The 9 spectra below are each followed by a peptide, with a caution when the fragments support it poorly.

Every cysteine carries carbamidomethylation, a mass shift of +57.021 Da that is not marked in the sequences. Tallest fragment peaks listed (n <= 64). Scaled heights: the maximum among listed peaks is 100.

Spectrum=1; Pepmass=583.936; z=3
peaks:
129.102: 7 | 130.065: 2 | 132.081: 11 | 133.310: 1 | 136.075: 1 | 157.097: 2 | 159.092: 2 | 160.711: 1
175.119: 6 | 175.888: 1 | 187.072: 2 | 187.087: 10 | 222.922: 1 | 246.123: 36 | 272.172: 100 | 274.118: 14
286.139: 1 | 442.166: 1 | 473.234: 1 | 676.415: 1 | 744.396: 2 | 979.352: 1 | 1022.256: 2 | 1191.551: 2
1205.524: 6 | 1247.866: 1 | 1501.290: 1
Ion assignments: no ion series assigned
Peptide matches: no confident match
Measured neutral mass: 1748.786 Da

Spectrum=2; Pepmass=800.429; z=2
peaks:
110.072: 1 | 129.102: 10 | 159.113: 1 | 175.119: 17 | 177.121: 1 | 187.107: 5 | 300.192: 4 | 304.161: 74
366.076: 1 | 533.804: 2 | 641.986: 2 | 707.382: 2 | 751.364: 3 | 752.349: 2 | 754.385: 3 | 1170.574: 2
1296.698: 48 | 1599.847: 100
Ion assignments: y1+ +R 175.12; y2+ +E 304.16; y11++ 707.38; b2+ +SV 187.11; b3+ +L 300.19; b11+ 1296.70; y6-NH3+ 754.39; a2+ 159.11; p+ 1599.85
Peptide matches:
1. SVLLETWPVRDER - 0.85
2. other - 0.15
Calculated mass: 1598.8417 Da; Explained intensity: 92%; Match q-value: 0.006; Measured neutral mass: 1598.843 Da; Residues whose order the peaks leave open: S1-V2, L4-D11

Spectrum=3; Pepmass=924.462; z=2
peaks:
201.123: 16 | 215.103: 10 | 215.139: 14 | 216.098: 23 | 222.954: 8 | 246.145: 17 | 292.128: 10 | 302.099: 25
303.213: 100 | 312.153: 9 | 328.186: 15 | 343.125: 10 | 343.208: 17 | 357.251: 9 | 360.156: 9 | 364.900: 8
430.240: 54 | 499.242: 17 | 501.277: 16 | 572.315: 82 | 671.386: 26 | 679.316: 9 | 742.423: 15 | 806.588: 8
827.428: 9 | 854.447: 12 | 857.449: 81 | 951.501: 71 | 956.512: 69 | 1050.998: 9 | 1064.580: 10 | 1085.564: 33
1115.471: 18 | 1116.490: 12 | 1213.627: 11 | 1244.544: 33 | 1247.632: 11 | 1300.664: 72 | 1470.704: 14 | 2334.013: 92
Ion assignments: no ion series assigned
Peptide matches: not identified
Measured neutral mass: 1846.909 Da

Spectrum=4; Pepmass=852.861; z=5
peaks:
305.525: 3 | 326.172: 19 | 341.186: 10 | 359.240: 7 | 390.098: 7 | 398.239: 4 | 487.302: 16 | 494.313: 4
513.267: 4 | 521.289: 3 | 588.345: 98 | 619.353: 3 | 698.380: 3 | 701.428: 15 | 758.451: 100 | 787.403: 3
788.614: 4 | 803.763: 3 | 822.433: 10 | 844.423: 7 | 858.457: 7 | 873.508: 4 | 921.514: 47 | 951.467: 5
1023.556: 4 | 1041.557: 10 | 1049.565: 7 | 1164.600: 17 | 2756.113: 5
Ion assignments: y3+ +LAR 359.24; y4+ +Q 487.30; y5+ +T 588.35; y6+ +I 701.43; y7+ +G 758.45; y8+ +Y 921.51; y9+ +Q 1049.57; y10+ +D 1164.60; b4+ 398.24; b5+ +D 513.27; b10+ 1041.56; b10-H2O+ 1023.56
Peptide matches:
1. GNILDIGKETITVEITGTPDKIDAFKNLVDQYGITQLAR - 0.90
Calculated mass: 4259.2689 Da; Explained intensity: 77%; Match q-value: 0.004; Measured neutral mass: 4259.269 Da; Residues whose order the peaks leave open: G1-L4, I6-T10, I11-V29, L37-R39

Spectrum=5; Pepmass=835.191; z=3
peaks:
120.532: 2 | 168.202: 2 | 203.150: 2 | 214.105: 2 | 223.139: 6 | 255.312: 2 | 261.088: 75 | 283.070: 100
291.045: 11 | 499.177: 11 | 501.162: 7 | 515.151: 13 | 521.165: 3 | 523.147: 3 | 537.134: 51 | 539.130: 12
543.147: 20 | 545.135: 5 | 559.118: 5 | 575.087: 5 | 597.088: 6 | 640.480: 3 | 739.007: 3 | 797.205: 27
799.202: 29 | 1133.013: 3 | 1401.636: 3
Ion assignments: no ion series assigned
Peptide matches: not identified
Measured neutral mass: 2502.551 Da

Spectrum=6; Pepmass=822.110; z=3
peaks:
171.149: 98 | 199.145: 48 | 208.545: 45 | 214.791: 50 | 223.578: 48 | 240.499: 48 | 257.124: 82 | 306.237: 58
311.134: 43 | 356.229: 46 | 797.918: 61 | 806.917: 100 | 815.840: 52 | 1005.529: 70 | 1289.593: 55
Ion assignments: y14++ 806.92; y18++ 1005.53; b2+ +VV 199.15; y14-H2O++ 797.92; a2+ 171.15; int QQ 257.12
Peptide matches:
1. VVQQALVNPPIKVDRNSQESDK - 0.60
2. other - 0.40
Measured neutral mass: 2463.308 Da

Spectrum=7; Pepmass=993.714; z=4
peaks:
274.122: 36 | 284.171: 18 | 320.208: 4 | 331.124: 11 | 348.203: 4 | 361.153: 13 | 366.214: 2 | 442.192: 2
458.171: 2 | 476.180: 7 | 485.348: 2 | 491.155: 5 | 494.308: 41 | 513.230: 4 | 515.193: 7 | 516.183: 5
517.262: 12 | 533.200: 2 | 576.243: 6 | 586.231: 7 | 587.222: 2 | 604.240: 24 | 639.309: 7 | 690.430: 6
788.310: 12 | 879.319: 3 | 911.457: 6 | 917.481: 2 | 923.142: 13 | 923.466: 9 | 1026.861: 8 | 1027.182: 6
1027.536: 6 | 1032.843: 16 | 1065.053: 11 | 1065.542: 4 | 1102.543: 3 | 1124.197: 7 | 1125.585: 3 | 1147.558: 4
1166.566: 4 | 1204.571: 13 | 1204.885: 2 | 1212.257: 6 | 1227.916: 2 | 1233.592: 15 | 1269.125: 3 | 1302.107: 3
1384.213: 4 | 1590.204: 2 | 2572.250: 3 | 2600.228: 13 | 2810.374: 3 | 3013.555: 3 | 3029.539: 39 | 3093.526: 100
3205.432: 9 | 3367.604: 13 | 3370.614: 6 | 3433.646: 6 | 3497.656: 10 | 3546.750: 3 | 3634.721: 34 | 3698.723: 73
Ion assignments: no ion series assigned
Peptide matches: no peptide assigned
Measured neutral mass: 3970.827 Da

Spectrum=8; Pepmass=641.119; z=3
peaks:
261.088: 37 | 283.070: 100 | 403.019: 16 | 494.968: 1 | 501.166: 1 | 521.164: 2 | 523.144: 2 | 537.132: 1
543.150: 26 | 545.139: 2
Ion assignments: no ion series assigned
Peptide matches: not identified
Measured neutral mass: 1920.335 Da

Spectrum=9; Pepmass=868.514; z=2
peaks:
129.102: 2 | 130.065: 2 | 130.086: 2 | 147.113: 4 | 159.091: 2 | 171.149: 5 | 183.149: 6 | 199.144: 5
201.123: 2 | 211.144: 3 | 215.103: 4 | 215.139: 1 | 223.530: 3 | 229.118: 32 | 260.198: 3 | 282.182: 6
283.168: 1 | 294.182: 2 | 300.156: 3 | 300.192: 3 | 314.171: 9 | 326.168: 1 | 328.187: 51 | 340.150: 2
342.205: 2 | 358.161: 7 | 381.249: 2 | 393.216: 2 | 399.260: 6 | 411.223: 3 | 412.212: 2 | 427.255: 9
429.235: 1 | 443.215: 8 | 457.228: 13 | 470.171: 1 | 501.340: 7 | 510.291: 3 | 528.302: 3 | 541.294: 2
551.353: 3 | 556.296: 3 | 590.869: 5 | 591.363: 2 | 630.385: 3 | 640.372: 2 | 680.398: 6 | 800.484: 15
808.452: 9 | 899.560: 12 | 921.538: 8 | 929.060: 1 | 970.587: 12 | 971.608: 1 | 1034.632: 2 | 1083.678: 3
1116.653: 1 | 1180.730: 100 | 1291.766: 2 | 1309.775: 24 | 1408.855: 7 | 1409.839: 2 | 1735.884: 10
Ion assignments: no ion series assigned
Peptide matches: no peptide assigned
Measured neutral mass: 1735.013 Da

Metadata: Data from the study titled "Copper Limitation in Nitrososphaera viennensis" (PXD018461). Source species: Nitrososphaera viennensis EN76. Protease: trypsin. Acquisition was done on Q Exactive Plus. Where isotope peaks gave a fragment's charge, it was converted to its singly charged m/z.